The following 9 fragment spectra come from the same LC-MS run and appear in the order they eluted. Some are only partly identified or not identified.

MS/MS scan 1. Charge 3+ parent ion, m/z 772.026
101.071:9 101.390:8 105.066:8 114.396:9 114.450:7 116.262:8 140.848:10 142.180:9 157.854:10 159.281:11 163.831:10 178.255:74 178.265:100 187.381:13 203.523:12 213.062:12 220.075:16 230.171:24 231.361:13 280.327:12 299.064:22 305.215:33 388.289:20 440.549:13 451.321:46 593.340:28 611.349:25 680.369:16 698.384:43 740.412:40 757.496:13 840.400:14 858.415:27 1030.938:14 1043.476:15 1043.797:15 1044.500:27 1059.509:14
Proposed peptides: {"K[TMTpro]C[Carbamidomethyl]SC[Carbamidomethyl]SDQTGQC[Carbamidomethyl]SC[Carbamidomethyl]K[TMTpro]": 0.95}
Ions assigned:
101.071 9 imm(Q)
101.390 8 none
105.066 8 none
114.396 9 none
114.450 7 none
116.262 8 none
140.848 10 none
142.180 9 none
157.854 10 none
159.281 11 none
163.831 10 none
178.255 74 none
178.265 100 none
187.381 13 none
203.523 12 none
213.062 12 none
220.075 16 none
230.171 24 none
231.361 13 none
280.327 12 none
299.064 22 none
305.215 33 tag ion
388.289 20 none
440.549 13 none
451.321 46 y1
593.340 28 b2
611.349 25 y2
680.369 16 b3
698.384 43 y3
740.412 40 none
757.496 13 none
840.400 14 b4
858.415 27 y4
1030.938 14 none
1043.476 15 y6
1043.797 15 none
1044.500 27 none
1059.509 14 none

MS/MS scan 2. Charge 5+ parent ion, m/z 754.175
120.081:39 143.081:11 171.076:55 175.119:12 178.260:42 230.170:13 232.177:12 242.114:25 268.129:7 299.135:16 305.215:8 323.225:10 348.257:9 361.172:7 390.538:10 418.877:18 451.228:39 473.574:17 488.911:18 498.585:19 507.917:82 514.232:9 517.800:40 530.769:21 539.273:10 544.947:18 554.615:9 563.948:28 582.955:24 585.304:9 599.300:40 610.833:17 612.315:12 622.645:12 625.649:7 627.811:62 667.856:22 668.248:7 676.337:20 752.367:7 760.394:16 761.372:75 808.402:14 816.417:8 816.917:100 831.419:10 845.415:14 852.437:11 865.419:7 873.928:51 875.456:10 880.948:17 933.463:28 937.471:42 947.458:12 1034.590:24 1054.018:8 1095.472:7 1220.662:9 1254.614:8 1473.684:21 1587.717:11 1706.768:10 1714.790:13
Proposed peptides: {"[TMTpro]-GGP[Oxidation]GERGEHGPP[Oxidation]GPAGFP[Oxidation]GAP[Oxidation]GQNGEP[Oxidation]GAK[TMTpro]GER": 0.65}
Ions assigned:
120.081 39 imm(F)
143.081 11 int. GP[Oxidation]-CO
171.076 55 int. GP[Oxidation]
175.119 12 y1
178.260 42 none
230.170 13 none
232.177 12 none
242.114 25 int. P[Oxidation]GA
268.129 7 int. GPP[Oxidation]
299.135 16 int. P[Oxidation]GQ
305.215 8 tag ion
323.225 10 none
348.257 9 none
361.172 7 none
390.538 10 none
418.877 18 b10^3
451.228 39 b11^3
473.574 17 none
488.911 18 b12^3
498.585 19 none
507.917 82 b13^3
514.232 9 none
517.800 40 y7^2
530.769 21 b8^2
539.273 10 none
544.947 18 y13^3
554.615 9 none
563.948 28 b15^3
582.955 24 b16^3
585.304 9 none
599.300 40 b9^2
610.833 17 y9^2
612.315 12 none
622.645 12 none
625.649 7 none
627.811 62 b10^2
667.856 22 y10^2
668.248 7 none
676.337 20 b11^2
752.367 7 b13-H2O^2
760.394 16 y12^2
761.372 75 b13^2
808.402 14 y13-NH3^2
816.417 8 none
816.917 100 y13^2
831.419 10 none
845.415 14 b15^2
852.437 11 y14^2
865.419 7 b16-NH3^2
873.928 51 b16^2
875.456 10 none
880.948 17 y15^2
933.463 28 none
937.471 42 y16^2
947.458 12 b17^2
1034.590 24 y7
1054.018 8 none
1095.472 7 none
1220.662 9 y9
1254.614 8 b10
1473.684 21 none
1587.717 11 none
1706.768 10 none
1714.790 13 none

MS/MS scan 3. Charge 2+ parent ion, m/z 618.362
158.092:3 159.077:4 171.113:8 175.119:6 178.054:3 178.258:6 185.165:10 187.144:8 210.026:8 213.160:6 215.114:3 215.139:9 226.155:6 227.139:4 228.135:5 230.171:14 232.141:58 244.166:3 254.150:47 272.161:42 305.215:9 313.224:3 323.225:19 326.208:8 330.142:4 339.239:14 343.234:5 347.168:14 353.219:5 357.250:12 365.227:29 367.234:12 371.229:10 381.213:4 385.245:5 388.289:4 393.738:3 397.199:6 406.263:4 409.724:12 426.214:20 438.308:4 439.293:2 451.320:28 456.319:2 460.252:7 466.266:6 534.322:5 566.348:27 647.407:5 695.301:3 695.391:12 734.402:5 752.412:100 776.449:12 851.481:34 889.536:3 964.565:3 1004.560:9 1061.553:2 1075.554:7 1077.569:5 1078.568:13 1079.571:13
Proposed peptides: {"IGTLVGEDK[TMTpro]": 0.99}
Ions assigned:
158.092 3 none
159.077 4 int. GT
171.113 8 b2
175.119 6 none
178.054 3 none
178.258 6 none
185.165 10 int. LV-CO
187.144 8 int. TL-CO
210.026 8 none
213.160 6 int. LV
215.114 3 none
215.139 9 int. TL
226.155 6 none
227.139 4 none
228.135 5 none
230.171 14 none
232.141 58 none
244.166 3 a3
254.150 47 b3-H2O
272.161 42 b3
305.215 9 tag ion
313.224 3 none
323.225 19 none
326.208 8 none
330.142 4 none
339.239 14 none
343.234 5 none
347.168 14 none
353.219 5 none
357.250 12 a4
365.227 29 none
367.234 12 b4-H2O
371.229 10 int. GTLV
381.213 4 none
385.245 5 b4
388.289 4 none
393.738 3 none
397.199 6 none
406.263 4 none
409.724 12 none
426.214 20 none
438.308 4 none
439.293 2 none
451.320 28 y1
456.319 2 none
460.252 7 none
466.266 6 none
534.322 5 none
566.348 27 y2
647.407 5 none
695.301 3 none
695.391 12 y3
734.402 5 y4-H2O
752.412 100 y4
776.449 12 none
851.481 34 y5
889.536 3 none
964.565 3 y6
1004.560 9 none
1061.553 2 none
1075.554 7 none
1077.569 5 none
1078.568 13 none
1079.571 13 none

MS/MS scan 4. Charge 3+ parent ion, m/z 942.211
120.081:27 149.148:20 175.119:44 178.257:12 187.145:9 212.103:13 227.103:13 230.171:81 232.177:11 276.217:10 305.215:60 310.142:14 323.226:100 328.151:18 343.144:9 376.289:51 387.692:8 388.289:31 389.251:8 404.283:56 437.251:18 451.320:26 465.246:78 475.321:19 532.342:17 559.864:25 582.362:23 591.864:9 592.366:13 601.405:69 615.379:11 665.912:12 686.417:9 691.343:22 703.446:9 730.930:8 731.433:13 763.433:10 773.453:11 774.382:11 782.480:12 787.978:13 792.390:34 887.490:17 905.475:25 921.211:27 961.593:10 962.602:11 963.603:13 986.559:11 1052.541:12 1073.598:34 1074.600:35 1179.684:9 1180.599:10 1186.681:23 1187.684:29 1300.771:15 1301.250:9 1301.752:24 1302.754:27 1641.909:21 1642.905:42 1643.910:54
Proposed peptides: {"[TMTpro]-VAGM[Oxidation]AK[TMTpro]PNMIISVNGDLVTIR with an M+1 precursor": 0.85}
Ions assigned:
120.081 27 none
149.148 20 none
175.119 44 y1
178.257 12 none
187.145 9 none
212.103 13 none
227.103 13 none
230.171 81 none
232.177 11 none
276.217 10 none
305.215 60 tag ion
310.142 14 none
323.226 100 none
328.151 18 none
343.144 9 int. PNM
376.289 51 a1
387.692 8 none
388.289 31 none
389.251 8 y3
404.283 56 b1
437.251 18 none
451.320 26 none
465.246 78 none
475.321 19 b2
532.342 17 b3
559.864 25 none
582.362 23 none
591.864 9 b6^2
592.366 13 b6^2 isotope
601.405 69 y5
615.379 11 b4-CH4SO
665.912 12 none
686.417 9 b5-CH4SO
691.343 22 none
703.446 9 none
730.930 8 none
731.433 13 none
763.433 10 none
773.453 11 y7
774.382 11 none
782.480 12 none
787.978 13 none
792.390 34 none
887.490 17 y8
905.475 25 none
921.211 27 none
961.593 10 none
962.602 11 none
963.603 13 none
986.559 11 y9
1052.541 12 none
1073.598 34 y10
1074.600 35 y10 isotope
1179.684 9 none
1180.599 10 none
1186.681 23 y11
1187.684 29 y11 isotope
1300.771 15 none
1301.250 9 none
1301.752 24 none
1302.754 27 none
1641.909 21 y15
1642.905 42 y15 isotope
1643.910 54 y15 2nd isotope

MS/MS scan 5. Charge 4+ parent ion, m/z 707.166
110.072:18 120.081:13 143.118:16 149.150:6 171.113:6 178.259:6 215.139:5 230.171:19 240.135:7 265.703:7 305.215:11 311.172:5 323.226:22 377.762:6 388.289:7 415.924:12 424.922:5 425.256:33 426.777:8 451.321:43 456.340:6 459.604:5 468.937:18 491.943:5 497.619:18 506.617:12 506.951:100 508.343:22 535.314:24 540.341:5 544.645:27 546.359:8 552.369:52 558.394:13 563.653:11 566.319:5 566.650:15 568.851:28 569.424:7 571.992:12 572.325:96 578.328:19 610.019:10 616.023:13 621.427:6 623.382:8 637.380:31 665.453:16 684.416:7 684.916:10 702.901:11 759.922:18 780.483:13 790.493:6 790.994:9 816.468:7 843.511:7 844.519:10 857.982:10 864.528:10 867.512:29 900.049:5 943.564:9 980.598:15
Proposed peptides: {"[TMTpro]-K[TMTpro]N[Deamidated]GGLGHMNITLLSDITK[TMTpro]": 0.98}
Ions assigned:
110.072 18 imm(H)
120.081 13 none
143.118 16 int. GL-CO
149.150 6 none
171.113 6 int. GL
178.259 6 none
215.139 5 int. IT
230.171 19 none
240.135 7 none
265.703 7 none
305.215 11 tag ion
311.172 5 none
323.226 22 none
377.762 6 none
388.289 7 none
415.924 12 none
424.922 5 none
425.256 33 b7^3
426.777 8 b2^2
451.321 43 y1
456.340 6 none
459.604 5 none
468.937 18 b8^3
491.943 5 none
497.619 18 none
506.617 12 none
506.951 100 b9^3
508.343 22 none
535.314 24 none
540.341 5 b5^2
544.645 27 b10^3
546.359 8 none
552.369 52 y2
558.394 13 none
563.653 11 none
566.319 5 none
566.650 15 none
568.851 28 b6^2
569.424 7 none
571.992 12 none
572.325 96 none
578.328 19 b11^3
610.019 10 none
616.023 13 b12^3
621.427 6 none
623.382 8 none
637.380 31 b7^2
665.453 16 y3
684.416 7 none
684.916 10 none
702.901 11 b8^2
759.922 18 b9^2
780.483 13 y4
790.493 6 none
790.994 9 none
816.468 7 b10^2
843.511 7 none
844.519 10 none
857.982 10 b11-H2O^2
864.528 10 none
867.512 29 y5
900.049 5 none
943.564 9 none
980.598 15 y6

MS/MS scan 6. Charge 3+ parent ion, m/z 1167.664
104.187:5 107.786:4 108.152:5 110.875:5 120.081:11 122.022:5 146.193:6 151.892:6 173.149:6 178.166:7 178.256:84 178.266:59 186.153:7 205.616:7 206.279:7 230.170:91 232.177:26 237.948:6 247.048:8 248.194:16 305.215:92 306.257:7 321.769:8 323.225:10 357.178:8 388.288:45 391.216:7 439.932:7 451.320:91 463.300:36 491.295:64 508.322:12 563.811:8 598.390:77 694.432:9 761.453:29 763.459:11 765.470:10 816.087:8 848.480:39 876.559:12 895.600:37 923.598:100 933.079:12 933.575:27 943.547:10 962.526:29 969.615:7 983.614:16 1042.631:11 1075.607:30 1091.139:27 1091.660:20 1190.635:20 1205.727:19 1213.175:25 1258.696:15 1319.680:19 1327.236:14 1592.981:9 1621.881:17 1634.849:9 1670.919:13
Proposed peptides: {"[TMTpro]-WK[TMTpro]PANLK[TMTpro]DVTDEDLNSYFK[TMTpro] with an M+1 precursor": 0.99}
Ions assigned:
104.187 5 none
107.786 4 none
108.152 5 none
110.875 5 none
120.081 11 imm(F)
122.022 5 none
146.193 6 none
151.892 6 none
173.149 6 none
178.166 7 none
178.256 84 none
178.266 59 none
186.153 7 none
205.616 7 none
206.279 7 none
230.170 91 none
232.177 26 none
237.948 6 none
247.048 8 none
248.194 16 none
305.215 92 tag ion
306.257 7 none
321.769 8 none
323.225 10 none
357.178 8 none
388.288 45 none
391.216 7 none
439.932 7 none
451.320 91 y1
463.300 36 a1
491.295 64 b1
508.322 12 none
563.811 8 none
598.390 77 y2
694.432 9 none
761.453 29 y3
763.459 11 none
765.470 10 none
816.087 8 none
848.480 39 y4
876.559 12 none
895.600 37 a2
923.598 100 b2
933.079 12 none
933.575 27 b8^2
943.547 10 int. PANLK[TMTpro]D
962.526 29 y5
969.615 7 none
983.614 16 none
1042.631 11 none
1075.607 30 y6
1091.139 27 b11^2
1091.660 20 none
1190.635 20 y7
1205.727 19 b5
1213.175 25 b13^2
1258.696 15 none
1319.680 19 y8
1327.236 14 none
1592.981 9 none
1621.881 17 none
1634.849 9 none
1670.919 13 none

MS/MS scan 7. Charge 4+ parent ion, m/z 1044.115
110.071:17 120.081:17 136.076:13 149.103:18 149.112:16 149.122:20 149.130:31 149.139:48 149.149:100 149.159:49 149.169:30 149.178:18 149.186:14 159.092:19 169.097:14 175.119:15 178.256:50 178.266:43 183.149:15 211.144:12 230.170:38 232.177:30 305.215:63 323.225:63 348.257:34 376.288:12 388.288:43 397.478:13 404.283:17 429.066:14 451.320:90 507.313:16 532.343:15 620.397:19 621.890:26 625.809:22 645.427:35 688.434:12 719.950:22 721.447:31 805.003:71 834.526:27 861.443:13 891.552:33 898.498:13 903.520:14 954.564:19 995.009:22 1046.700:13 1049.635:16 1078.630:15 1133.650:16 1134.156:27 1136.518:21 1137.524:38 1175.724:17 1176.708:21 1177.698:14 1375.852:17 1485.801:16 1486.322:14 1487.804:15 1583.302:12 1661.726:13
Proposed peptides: {"[TMTpro]-TTITIGWVK[TMTpro]PLFDGGAPITGYTVEYK[TMTpro]K[TMTpro] with an M+1 precursor": 0.90}
Ions assigned:
110.071 17 none
120.081 17 imm(F)
136.076 13 imm(Y)
149.103 18 none
149.112 16 none
149.122 20 none
149.130 31 none
149.139 48 none
149.149 100 none
149.159 49 none
149.169 30 none
149.178 18 none
149.186 14 none
159.092 19 imm(W)
169.097 14 none
175.119 15 none
178.256 50 none
178.266 43 none
183.149 15 none
211.144 12 none
230.170 38 none
232.177 30 none
305.215 63 tag ion
323.225 63 none
348.257 34 none
376.288 12 none
388.288 43 none
397.478 13 none
404.283 17 none
429.066 14 none
451.320 90 y1
507.313 16 b2
532.343 15 none
620.397 19 b3
621.890 26 none
625.809 22 none
645.427 35 none
688.434 12 y6^2
719.950 22 none
721.447 31 b4
805.003 71 b9^2
834.526 27 b5
861.443 13 none
891.552 33 b6
898.498 13 none
903.520 14 none
954.564 19 none
995.009 22 none
1046.700 13 y3
1049.635 16 none
1078.630 15 none
1133.650 16 b16^2
1134.156 27 b16^2 isotope
1136.518 21 none
1137.524 38 none
1175.724 17 y4
1176.708 21 b8
1177.698 14 none
1375.852 17 y6
1485.801 16 none
1486.322 14 none
1487.804 15 none
1583.302 12 none
1661.726 13 none

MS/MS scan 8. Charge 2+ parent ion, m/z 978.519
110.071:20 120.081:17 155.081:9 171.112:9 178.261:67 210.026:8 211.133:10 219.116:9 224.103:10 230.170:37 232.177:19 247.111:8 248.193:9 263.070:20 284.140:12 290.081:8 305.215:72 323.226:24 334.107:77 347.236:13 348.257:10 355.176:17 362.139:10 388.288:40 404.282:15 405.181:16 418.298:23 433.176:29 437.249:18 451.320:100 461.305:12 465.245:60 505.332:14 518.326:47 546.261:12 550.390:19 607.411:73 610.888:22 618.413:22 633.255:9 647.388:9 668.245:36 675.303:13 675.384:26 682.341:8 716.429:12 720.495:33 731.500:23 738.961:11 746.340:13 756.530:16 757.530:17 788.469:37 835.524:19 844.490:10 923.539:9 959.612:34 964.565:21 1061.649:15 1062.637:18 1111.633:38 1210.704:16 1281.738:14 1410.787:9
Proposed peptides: {"ADM[Oxidation]VIEAVFEDLGVK[TMTpro]": 0.99}
Ions assigned:
110.071 20 none
120.081 17 imm(F)
155.081 9 none
171.112 9 none
178.261 67 none
210.026 8 none
211.133 10 none
219.116 9 none
224.103 10 none
230.170 37 none
232.177 19 none
247.111 8 none
248.193 9 none
263.070 20 none
284.140 12 none
290.081 8 none
305.215 72 tag ion
323.226 24 none
334.107 77 b3
347.236 13 none
348.257 10 none
355.176 17 none
362.139 10 int. DM[Oxidation]V
388.288 40 none
404.282 15 none
405.181 16 a4
418.298 23 none
433.176 29 b4
437.249 18 none
451.320 100 y1
461.305 12 none
465.245 60 none
505.332 14 none
518.326 47 none
546.261 12 b5
550.390 19 y2
607.411 73 y3
610.888 22 none
618.413 22 none
633.255 9 none
647.388 9 none
668.245 36 none
675.303 13 b6
675.384 26 none
682.341 8 b7-CH4SO
716.429 12 none
720.495 33 y4
731.500 23 none
738.961 11 none
746.340 13 b7
756.530 16 none
757.530 17 none
788.469 37 none
835.524 19 y5
844.490 10 none
923.539 9 none
959.612 34 none
964.565 21 y6
1061.649 15 none
1062.637 18 none
1111.633 38 y7
1210.704 16 y8
1281.738 14 y9
1410.787 9 y10

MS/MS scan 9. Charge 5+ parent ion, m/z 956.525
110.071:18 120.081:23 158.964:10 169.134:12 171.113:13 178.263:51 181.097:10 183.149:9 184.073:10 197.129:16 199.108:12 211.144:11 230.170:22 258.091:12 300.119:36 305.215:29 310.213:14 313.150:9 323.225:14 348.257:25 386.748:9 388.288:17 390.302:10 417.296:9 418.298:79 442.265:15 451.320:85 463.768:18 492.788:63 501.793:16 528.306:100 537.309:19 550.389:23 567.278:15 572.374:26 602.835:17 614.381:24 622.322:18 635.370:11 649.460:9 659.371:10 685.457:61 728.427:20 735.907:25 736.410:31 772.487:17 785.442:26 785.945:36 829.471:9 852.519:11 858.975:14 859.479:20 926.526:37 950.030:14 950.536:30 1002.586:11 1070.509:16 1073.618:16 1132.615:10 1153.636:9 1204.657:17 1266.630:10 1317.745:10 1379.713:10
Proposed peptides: {"LPGISETAMIFAGVDVTK[TMTpro]EPIPVLPTVHYNMGGIPTNYK[TMTpro]": 0.60}
Ions assigned:
110.071 18 imm(H)
120.081 23 imm(F)
158.964 10 none
169.134 12 none
171.113 13 none
178.263 51 none
181.097 10 none
183.149 9 a2
184.073 10 none
197.129 16 none
199.108 12 none
211.144 11 b2
230.170 22 none
258.091 12 none
300.119 36 none
305.215 29 tag ion
310.213 14 none
313.150 9 none
323.225 14 none
348.257 25 none
386.748 9 none
388.288 17 none
390.302 10 none
417.296 9 none
418.298 79 none
442.265 15 none
451.320 85 y1
463.768 18 y5^2
492.788 63 none
501.793 16 none
528.306 100 none
537.309 19 none
550.389 23 none
567.278 15 none
572.374 26 none
602.835 17 none
614.381 24 y2
622.322 18 none
635.370 11 none
649.460 9 none
659.371 10 none
685.457 61 none
728.427 20 y3
735.907 25 none
736.410 31 none
772.487 17 none
785.442 26 none
785.945 36 none
829.471 9 y4
852.519 11 none
858.975 14 none
859.479 20 none
926.526 37 y5
950.030 14 none
950.536 30 none
1002.586 11 none
1070.509 16 none
1073.618 16 none
1132.615 10 b19^2
1153.636 9 y8
1204.657 17 none
1266.630 10 none
1317.745 10 none
1379.713 10 none

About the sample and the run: The sample was taken from Mus musculus. Recorded for this sample: material: heart. Digestion: trypsin. Acquisition details: instrument Orbitrap Fusion Lumos, fragmentation HCD.